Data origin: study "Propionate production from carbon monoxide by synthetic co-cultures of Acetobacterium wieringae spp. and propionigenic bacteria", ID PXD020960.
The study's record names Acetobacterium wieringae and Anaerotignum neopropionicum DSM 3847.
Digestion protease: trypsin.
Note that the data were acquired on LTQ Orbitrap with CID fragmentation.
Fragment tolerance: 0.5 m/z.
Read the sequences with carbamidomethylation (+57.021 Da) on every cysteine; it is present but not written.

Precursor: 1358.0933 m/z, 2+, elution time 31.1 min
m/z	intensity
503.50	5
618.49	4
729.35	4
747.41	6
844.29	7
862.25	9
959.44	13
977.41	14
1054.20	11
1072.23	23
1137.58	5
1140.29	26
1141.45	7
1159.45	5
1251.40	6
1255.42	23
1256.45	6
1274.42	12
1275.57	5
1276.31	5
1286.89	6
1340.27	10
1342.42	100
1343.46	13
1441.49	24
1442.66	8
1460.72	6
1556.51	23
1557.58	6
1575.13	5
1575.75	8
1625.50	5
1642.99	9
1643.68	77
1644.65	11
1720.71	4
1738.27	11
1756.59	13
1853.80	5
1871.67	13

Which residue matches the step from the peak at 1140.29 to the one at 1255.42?
A difference of 115.13 is observed; it matches aspartate (D), residue mass 115.03.

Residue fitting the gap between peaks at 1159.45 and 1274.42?
The gap comes to 114.97. The residue that fits is aspartate (D), residue mass 115.03.

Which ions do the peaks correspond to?
1342.42 = y12; 1643.68 = y15; 1140.29 = y10; 1441.49 = y13; 1556.51 = y14; 1255.42 = y11; 1072.23 = b11; 977.41 = y9; 1343.46 = y12 isotope; 1871.67 = y17; 1756.59 = y16; 959.44 = b10 or y9-H2O; 1274.42 = b13; 1644.65 = y15 isotope; 1054.20 = b11-H2O; 862.25 = y8; 1575.75 = b16; 1460.72 = b15; 1286.89 = y24++; 1251.40 = y23++; 747.41 = y7; 1159.45 = b12; 1275.57 = b13 isotope; 1137.58 = y21++; 1625.50 = y15-H2O; 1720.71 = b17-H2O

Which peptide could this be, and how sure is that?
1) AAALDADTDDISDVSDYDDEDGVTVK 99%

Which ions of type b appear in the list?
b11, b12, b13, b15 and b16.

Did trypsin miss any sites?
No missed sites.

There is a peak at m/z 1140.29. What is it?
The peak at m/z 1140.29 is y10: the last 10 residues (YDDEDGVTVK), charge 1+.